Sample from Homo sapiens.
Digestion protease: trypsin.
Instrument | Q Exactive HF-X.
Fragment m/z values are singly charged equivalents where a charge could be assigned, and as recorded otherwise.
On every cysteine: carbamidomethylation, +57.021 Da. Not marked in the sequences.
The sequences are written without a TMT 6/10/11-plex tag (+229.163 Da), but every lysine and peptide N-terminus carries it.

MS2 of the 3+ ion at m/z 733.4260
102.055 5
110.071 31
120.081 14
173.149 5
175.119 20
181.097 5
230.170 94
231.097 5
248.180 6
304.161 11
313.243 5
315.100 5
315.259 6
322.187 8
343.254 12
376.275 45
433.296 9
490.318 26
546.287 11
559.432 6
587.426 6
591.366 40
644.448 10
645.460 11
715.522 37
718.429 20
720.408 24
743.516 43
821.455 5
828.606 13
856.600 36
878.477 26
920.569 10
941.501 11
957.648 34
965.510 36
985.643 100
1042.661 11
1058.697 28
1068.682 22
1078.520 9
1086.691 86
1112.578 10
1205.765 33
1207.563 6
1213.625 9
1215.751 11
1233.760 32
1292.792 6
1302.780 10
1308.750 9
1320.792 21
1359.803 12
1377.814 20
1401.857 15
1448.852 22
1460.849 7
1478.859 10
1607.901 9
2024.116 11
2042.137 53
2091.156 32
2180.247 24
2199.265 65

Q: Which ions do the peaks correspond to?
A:
102.055 → Imm-E
120.081 → Imm-F
230.170 → cleaved tag
231.097 → int. ET
376.275 → y1
490.318 → y2
559.432 → a1
587.426 → b1
591.366 → y3
644.448 → b2
715.522 → a3
720.408 → y4
743.516 → b3
821.455 → y5
828.606 → a4
856.600 → b4
878.477 → y6
957.648 → a5
965.510 → y7
985.643 → b5
1058.697 → a6
1068.682 → b6-H2O
1086.691 → b6
1112.578 → y8
1205.765 → a7
1213.625 → y9
1215.751 → b7-H2O
1233.760 → b7
1292.792 → a8
1302.780 → b8-H2O
1320.792 → b8
1359.803 → b9-H2O
1377.814 → b9
1460.849 → b10-H2O
1478.859 → b10
1607.901 → b11

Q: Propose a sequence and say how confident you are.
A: KGVLETFSGTETNK
Conf.: 99%

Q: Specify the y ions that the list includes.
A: y1, y2, y3, y4, y5, y6, y7, y8 and y9.

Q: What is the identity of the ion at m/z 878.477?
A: m/z 878.477 is assigned as y6, that is, the last 6 residues (GTETNK), charge 1+.

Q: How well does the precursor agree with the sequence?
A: Calculated m/z 733.4260 implies an error of -0.1 ppm.